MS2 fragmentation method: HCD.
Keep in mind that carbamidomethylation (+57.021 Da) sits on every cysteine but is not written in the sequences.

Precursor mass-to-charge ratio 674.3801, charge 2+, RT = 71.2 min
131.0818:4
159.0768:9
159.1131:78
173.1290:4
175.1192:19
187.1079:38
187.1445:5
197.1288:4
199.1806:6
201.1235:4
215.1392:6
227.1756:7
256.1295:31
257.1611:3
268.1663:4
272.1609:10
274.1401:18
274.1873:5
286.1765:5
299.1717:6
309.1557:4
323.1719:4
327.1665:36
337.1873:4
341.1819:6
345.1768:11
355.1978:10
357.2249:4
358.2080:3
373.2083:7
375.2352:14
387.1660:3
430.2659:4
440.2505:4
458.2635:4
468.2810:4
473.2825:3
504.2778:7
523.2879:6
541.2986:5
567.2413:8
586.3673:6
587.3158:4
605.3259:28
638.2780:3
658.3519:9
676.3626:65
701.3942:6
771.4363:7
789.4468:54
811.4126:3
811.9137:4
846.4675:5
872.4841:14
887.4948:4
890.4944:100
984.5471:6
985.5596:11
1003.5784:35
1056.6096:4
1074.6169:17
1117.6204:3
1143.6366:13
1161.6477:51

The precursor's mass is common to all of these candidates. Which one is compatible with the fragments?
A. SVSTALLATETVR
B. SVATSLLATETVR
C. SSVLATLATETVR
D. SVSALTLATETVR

Selected: D, SVSALTLATETVR. Matched b and y ions by option: 11 for A, 9 for B, 11 for C and 15 for D.

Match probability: 99%
Annotation: int. SA-CO (131.0818), int. SA (159.0768), a2 (159.1131), int. TV-CO (173.1290), y1 (175.1192), b2 (187.1079), int. LT-CO (187.1445), int. LT-H2O (197.1288), int. TV (201.1235), int. LT (215.1392), b3-H2O (256.1295), y2-NH3 (257.1611), int. ALT-H2O (268.1663), int. SAL (272.1609), b3 (274.1401), y2 (274.1873), int. ALT (286.1765), b4-H2O (327.1665), b4 (345.1768), y3-H2O (357.2249), y3-NH3 (358.2080), int. SALT (373.2083), y3 (375.2352), a5 (430.2659), b5-H2O (440.2505), b5 (458.2635), y4 (504.2778), b6-H2O (541.2986), y5-H2O (587.3158), y5 (605.3259), y6-H2O (658.3519), y6 (676.3626), y7-H2O (771.4363), y7 (789.4468), y8-H2O (872.4841), y8 (890.4944), y9-H2O (985.5596), y9 (1003.5784), y10-H2O (1056.6096), y10 (1074.6169), y11-H2O (1143.6366), y11 (1161.6477)